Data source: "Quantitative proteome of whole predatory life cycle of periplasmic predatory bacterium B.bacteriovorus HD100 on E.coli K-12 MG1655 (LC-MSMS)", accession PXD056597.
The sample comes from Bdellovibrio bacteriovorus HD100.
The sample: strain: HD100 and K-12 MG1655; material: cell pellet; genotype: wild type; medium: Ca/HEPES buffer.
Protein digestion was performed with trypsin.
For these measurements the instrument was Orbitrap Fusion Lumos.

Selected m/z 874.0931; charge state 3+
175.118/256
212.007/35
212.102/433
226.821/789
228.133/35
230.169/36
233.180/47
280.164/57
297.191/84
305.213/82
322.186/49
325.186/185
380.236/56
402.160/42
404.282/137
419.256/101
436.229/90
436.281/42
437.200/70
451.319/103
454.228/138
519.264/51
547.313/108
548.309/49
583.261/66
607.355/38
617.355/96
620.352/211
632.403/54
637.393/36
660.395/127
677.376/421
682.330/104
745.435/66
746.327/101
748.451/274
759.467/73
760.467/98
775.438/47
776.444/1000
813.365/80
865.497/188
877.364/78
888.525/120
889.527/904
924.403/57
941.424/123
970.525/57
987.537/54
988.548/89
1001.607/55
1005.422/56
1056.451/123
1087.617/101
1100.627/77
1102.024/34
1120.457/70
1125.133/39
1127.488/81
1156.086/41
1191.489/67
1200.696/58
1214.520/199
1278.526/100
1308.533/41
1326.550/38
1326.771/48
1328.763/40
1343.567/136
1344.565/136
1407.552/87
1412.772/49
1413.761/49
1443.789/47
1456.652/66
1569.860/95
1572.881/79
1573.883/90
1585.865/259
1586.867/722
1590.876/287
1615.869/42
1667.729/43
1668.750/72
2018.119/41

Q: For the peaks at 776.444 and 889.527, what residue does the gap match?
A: It works out to 113.083, which fits leucine or isoleucine (L/I) (residue mass 113.084).

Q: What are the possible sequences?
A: [+304.2071]-VTDGVLPNIESADQMYM[+15.9949]NFR 0.99

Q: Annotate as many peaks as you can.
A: b5+ 776.444 | b6+ 889.527 | b4+ 677.376 | a5+ 748.451 | y1+ 175.118 | b3+ 620.352 | y10-CH4SO+ 1214.520 | int. LPN 325.186 | int. PNIE 454.228 | b1+ 404.282 | y11-CH4SO+ M+1 1344.565 | y11-CH4SO+ 1343.567 | y7-CH4SO+ 941.424 | y8-CH4SO+ 1056.451 | y5-CH4SO+ 682.330 | y5+ 746.327 | y10+ 1278.526 | y3+ 436.229 | y11+ 1407.552 | tag ion 305.213 | y9-CH4SO+ 1127.488 | y6-CH4SO+ 813.365 | y6+ 877.364 | b8+ 1100.627 | y8+ 1120.457 | y9+ 1191.489 | y4+ 583.261 | y12-CH4SO+ 1456.652 | y7+ 1005.422 | y4-CH4SO+ 519.264 | y2+ 322.186 | int. SADQ 402.160
Looks chimeric with: [+304.2071]-NQIVQLETILDR, 2+, precursor 873.51. Ions: b2+ 547.313 | y5+ 617.355 | b3+ 660.395 | b4+ 759.467 | y8+ 987.537